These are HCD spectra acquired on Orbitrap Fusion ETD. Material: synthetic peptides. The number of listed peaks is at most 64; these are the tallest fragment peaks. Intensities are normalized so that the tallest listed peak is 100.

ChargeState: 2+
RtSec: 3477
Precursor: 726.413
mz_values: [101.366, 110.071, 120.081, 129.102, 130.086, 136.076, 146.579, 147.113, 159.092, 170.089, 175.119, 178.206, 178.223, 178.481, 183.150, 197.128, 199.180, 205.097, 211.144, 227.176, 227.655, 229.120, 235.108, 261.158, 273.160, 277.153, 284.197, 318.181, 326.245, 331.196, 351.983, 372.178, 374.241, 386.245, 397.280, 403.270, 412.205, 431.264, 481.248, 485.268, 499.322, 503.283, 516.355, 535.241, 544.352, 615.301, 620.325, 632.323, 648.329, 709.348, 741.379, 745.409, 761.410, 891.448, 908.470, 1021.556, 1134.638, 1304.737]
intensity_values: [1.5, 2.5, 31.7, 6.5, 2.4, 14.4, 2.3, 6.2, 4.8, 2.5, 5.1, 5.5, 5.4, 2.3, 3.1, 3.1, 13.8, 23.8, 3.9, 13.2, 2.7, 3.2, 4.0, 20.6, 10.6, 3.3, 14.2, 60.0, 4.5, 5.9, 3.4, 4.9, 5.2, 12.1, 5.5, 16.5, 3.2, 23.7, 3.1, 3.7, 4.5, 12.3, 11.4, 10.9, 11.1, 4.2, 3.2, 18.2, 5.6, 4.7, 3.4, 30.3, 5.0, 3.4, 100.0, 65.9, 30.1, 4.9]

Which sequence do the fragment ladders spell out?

Charge 2+ and m/z 726.413 put the neutral mass of the precursor at 1450.811 Da.

y ladder (C-terminus first), start = water + proton (19.018):
y1 147.113: +128.095 = K
y2 261.158: +114.045 = N
y3 374.241: +113.083 = L/I
y4 503.283: +129.042 = E
y5 632.323: +129.040 = E
y6 745.409: +113.086 = L/I
y7 908.470: +163.061 = Y
y8 1021.556: +113.086 = L/I
y9 1134.638: +113.082 = L/I
y11 1304.737: +170.099 = a gap (could be A + V, or G + L/I, in either order)
Spacing between the final y ion and MH+: 147.08 = F

We read the b series from the N-terminus, starting from a proton (1.007):
b2 205.097: +204.090 = a gap (could be F + G, in either order)
b3 318.181: +113.084 = L/I
b4 431.264: +113.083 = L/I
b5 544.352: +113.088 = L/I

b 205.097 plus y 1304.737 differs from the neutral mass plus two protons by 57.01 = G

The peptide in the match is FGLLLYLEELNK, at 1450.807 Da by calculation. The masses do not tell L from I, so that choice is not read from the ladders.

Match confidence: 99%
Labelled peaks: 908.470 y7, 1021.556 y8, 318.181 b3, 120.081 imm(F), 745.409 y6, 1134.638 y9, 205.097 b2, 431.264 b4, 261.158 y2, 632.323 y5, 403.270 a4, 136.076 imm(Y), 284.197 int(GLL), 199.180 int(LL-CO), 227.176 int(LL), 503.283 y4, 516.355 a5, 544.352 b5, 535.241 int(YLEE), 129.102 y1-H2O, 147.113 y1, 397.280 int(GLLL), 374.241 y3, 372.178 int(LEE), 1304.737 y11, 615.301 y5-NH3, 485.268 y4-H2O, 891.448 y7-NH3, 277.153 int(LY), 130.086 y1-NH3